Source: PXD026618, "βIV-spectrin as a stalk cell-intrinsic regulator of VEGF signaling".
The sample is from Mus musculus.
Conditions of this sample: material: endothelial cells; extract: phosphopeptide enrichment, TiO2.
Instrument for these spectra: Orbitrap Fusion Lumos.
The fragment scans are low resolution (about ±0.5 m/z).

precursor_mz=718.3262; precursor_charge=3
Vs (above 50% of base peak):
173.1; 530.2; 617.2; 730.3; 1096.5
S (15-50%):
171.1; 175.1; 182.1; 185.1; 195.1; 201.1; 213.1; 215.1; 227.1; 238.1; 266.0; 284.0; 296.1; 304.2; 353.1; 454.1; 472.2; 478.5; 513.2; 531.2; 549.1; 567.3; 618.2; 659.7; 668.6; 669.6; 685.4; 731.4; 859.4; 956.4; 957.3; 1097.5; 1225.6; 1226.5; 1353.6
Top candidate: ETASTLVQEAS[Phospho]PELSPEER
How sure: probable
Modifications: phosphorylation on S11
Mass error: -0.2 ppm
Matched intensity: 57%
Backbone bonds with an ion: 8 of 18
Organism: Mus musculus
Fragment matches: 175.1 y1 | 195.1 b4²⁺ | 213.1 b2-H2O | 266.0 y4²⁺ | 284.0 b3-H2O | 304.2 y2 | 472.2 b5-H2O | 530.2 y4 | 531.2 y4+i | 617.2 y5 | 618.2 y5+i | 730.3 y6 | 731.4 y6+i | 859.4 y7 | 956.4 y8 | 957.3 y8+i | 1096.5 y10-H3PO4 | 1097.5 y10-H3PO4+i | 1353.6 y12-H3PO4